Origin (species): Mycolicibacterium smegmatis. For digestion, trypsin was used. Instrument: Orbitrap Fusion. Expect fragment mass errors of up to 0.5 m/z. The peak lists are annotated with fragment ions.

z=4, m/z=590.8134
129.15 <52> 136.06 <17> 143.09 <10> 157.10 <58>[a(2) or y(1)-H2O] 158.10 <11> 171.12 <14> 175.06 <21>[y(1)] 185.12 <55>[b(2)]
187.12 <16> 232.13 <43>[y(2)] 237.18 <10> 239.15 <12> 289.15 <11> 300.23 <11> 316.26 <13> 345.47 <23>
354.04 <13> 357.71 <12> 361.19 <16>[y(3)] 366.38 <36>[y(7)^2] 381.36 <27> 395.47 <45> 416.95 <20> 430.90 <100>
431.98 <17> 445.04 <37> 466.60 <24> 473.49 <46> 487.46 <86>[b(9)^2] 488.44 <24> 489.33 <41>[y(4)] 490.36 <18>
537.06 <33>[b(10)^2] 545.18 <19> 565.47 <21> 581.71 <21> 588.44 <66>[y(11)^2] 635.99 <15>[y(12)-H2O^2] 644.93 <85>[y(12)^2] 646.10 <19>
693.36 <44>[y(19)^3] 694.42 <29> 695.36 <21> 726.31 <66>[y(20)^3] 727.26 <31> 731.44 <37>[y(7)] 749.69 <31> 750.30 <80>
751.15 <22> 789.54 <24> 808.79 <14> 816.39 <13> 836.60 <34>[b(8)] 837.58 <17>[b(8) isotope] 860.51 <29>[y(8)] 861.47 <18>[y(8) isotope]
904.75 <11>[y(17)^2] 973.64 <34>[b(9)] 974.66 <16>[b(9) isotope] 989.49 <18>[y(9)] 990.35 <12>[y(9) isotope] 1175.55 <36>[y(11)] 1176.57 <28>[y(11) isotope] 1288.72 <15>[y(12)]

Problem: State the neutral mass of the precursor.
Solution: 2359.224 Da, found by subtracting 1.00728 from the m/z and multiplying the difference by 4.

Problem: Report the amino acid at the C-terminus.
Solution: Residue: arginine (R).

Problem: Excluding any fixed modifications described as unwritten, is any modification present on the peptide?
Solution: No.

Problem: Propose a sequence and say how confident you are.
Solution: LAVLRPGEHVLGEEEGGKQEGR
Confidence in the match: 99%